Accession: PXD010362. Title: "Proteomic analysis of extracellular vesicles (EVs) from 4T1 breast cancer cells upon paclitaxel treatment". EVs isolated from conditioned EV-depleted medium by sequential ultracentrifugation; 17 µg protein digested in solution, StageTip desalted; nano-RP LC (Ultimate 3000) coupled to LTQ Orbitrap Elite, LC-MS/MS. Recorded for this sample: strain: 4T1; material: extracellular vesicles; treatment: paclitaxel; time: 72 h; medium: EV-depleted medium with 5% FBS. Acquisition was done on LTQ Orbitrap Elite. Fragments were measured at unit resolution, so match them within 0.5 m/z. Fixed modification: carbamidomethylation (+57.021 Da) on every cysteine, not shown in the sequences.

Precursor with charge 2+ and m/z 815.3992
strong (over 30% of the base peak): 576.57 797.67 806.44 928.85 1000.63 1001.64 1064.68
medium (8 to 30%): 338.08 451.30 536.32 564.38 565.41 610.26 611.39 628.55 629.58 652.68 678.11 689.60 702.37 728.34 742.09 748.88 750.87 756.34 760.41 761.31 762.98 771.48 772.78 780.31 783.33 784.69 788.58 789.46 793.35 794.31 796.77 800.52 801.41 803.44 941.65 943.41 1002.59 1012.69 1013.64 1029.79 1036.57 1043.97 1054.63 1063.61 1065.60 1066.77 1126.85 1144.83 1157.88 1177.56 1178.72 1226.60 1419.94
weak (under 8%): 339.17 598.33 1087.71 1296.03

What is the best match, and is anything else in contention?
1. (ac)-SGPTTDTPAAIQICR (confidence 0.99)

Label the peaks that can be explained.
y4 at 576.57, y5 at 689.60, b7 at 702.37, y6 at 760.41, p-H2O^2+ at 806.44, y8 at 928.85, b10 at 941.65, y9-NH3 at 1012.69, y9-NH3 M+1 at 1013.64, y9 at 1029.79, b11-H2O at 1036.57, b11 at 1054.63, y10-H2O at 1126.85, y10 at 1144.83, b13 at 1296.03

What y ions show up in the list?
y4, y5, y6, y8, y9 and y10.

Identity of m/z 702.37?
That's b7 at m/z 702.37, in other words the first 7 residues (SGPTTDT), charge 1+.

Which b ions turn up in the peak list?
b7, b10, b11 and b13.